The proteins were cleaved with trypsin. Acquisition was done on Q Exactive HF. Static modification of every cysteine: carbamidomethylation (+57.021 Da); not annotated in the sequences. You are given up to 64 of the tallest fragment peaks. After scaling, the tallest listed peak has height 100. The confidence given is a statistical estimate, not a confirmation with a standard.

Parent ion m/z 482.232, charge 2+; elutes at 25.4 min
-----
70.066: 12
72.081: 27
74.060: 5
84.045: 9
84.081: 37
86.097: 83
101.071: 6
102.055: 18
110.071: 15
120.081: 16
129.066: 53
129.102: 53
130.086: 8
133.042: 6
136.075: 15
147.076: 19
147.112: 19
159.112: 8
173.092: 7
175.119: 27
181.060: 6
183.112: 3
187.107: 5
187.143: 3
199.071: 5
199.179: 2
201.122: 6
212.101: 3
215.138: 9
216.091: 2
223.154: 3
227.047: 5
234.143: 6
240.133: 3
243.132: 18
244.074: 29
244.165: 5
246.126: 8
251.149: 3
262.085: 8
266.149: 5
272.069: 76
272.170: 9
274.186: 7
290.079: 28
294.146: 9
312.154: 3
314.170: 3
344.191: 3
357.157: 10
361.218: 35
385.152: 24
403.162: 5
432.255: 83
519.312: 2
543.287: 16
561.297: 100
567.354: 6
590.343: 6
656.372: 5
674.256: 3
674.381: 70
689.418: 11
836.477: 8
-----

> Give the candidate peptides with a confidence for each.
ECLEASVR (secure)

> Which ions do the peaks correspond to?
561.297 y5, 432.255 y4, 86.097 immonium L/I, 272.069 b2-H2O, 674.381 y6, 361.218 y3, 290.079 b2, 175.119 y1, 72.081 immonium V, 385.152 b3-H2O, 243.132 int LE, 102.055 a1, 543.287 y5-H2O, 215.138 int LE-CO, 84.045 immonium E-H2O, 159.112 int SV-CO, 262.085 a2, 274.186 y2, 133.042 immonium C(cam), 656.372 y6-H2O, 187.107 int SV, 403.162 b3, 344.191 y3-NH3, 314.170 int LEA

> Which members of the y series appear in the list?
y1, y2, y3, y4, y5 and y6.